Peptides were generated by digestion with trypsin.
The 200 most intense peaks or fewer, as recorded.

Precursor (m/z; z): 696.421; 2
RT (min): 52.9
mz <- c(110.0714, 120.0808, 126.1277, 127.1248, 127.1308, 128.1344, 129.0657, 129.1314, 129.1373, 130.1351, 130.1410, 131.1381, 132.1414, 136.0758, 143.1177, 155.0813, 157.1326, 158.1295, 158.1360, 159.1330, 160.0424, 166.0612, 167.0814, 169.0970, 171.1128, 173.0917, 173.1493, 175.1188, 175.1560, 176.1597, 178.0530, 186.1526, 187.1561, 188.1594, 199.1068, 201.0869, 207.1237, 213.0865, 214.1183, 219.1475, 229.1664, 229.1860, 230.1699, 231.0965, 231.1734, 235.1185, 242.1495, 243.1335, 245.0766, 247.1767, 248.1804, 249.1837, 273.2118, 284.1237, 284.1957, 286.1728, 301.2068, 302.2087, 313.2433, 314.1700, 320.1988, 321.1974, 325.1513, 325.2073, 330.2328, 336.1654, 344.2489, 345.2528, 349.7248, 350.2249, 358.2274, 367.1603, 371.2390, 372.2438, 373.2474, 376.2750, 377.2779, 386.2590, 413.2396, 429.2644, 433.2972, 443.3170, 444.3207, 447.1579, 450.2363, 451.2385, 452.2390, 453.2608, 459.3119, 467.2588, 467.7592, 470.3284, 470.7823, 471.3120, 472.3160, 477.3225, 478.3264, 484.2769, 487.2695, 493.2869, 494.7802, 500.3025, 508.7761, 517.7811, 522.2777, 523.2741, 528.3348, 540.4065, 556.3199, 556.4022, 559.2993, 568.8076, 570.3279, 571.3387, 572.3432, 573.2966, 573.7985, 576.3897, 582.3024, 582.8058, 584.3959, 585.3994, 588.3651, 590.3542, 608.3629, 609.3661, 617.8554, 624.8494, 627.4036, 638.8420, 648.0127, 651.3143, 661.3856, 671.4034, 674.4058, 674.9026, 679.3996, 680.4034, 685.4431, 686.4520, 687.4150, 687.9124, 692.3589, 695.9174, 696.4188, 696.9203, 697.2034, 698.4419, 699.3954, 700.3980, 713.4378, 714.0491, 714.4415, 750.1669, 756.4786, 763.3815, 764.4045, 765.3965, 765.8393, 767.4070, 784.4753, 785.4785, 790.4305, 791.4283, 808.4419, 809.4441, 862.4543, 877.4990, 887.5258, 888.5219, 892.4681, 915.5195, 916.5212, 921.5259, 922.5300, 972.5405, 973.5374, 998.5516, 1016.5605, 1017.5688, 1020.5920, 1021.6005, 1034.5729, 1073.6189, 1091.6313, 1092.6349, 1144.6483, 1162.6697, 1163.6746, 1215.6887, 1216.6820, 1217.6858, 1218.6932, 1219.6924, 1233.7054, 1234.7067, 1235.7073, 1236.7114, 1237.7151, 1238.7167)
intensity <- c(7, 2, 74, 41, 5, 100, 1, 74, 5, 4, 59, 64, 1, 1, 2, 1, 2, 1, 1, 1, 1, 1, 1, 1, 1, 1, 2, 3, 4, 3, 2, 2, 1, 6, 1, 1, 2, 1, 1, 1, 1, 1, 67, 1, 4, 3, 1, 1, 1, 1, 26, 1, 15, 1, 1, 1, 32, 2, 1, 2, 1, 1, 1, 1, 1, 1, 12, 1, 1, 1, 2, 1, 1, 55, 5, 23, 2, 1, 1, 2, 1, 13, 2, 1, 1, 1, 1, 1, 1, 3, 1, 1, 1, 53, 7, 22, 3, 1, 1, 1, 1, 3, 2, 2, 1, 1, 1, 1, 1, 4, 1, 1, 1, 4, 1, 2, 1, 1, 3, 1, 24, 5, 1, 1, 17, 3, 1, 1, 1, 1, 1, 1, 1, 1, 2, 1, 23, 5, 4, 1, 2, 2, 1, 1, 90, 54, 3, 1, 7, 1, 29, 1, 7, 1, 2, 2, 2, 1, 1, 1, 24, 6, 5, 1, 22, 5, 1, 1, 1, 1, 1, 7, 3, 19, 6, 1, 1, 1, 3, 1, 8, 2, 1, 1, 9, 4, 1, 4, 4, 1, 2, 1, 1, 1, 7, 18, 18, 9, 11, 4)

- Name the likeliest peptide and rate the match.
  (tmt)-AAVIEAMTK(tmt) (99%)

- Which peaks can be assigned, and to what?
  y1 = 376.2750; y2 = 477.3225; y3 = 608.3629; y4 = 679.3996; y5 = 808.4419; y6 = 921.5259; y7 = 1020.5920; y8 = 1091.6313; b1 = 301.2068; b2 = 372.2438; b3 = 471.3120; b4 = 584.3959; b5 = 713.4378; b6 = 784.4753; b7 = 915.5195; b8 = 1016.5605; y2-18 = 459.3119; y3-18 = 590.3542; y4-18 = 661.3856; y5-18 = 790.4305; y8-18 = 1073.6189; b8-18 = 998.5516; a1 = 273.2118; a2 = 344.2489; a3 = 443.3170; a4 = 556.4022; a5 = 685.4431; a6 = 756.4786; a7 = 887.5258; p-18^2 = 687.4150; p^2 = 696.4188; internal AV-28 = 143.1177; internal AV = 171.1128; internal EA-28 = 173.0917; internal EA = 201.0869; internal IE = 243.1335; internal AVI = 284.1957; internal IEA = 314.1700; internal AVIE = 413.2396; intact tag = 230.1699; reporter ion = 126.1277; reporter ion = 127.1248; reporter ion = 127.1308; reporter ion = 128.1344; reporter ion = 129.1314; reporter ion = 129.1373; reporter ion = 130.1351; reporter ion = 130.1410; reporter ion = 131.1381; reporter ion 13C = 132.1414; intact tag 13C = 231.1734; b1 13C = 302.2087; a2 13C = 345.2528; b2 13C = 373.2474; y1 13C = 377.2779; a3 13C = 444.3207; b3 13C = 472.3160; y2 13C = 478.3264; b4 13C = 585.3994; y3 13C = 609.3661; y4 13C = 680.4034; a5 13C = 686.4520; p-18^2 13C = 687.9124; p^2 13C = 696.9203; b5 13C = 714.4415; b6 13C = 785.4785; y5-18 13C = 791.4283; y5 13C = 809.4441; a7 13C = 888.5219; b7 13C = 916.5212; y6 13C = 922.5300; b8 13C = 1017.5688; y7 13C = 1021.6005; y8 13C = 1092.6349

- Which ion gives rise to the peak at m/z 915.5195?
  The peak at m/z 915.5195 is assigned to b7, which represents the first 7 residues (AAVIEAM), charge 1+.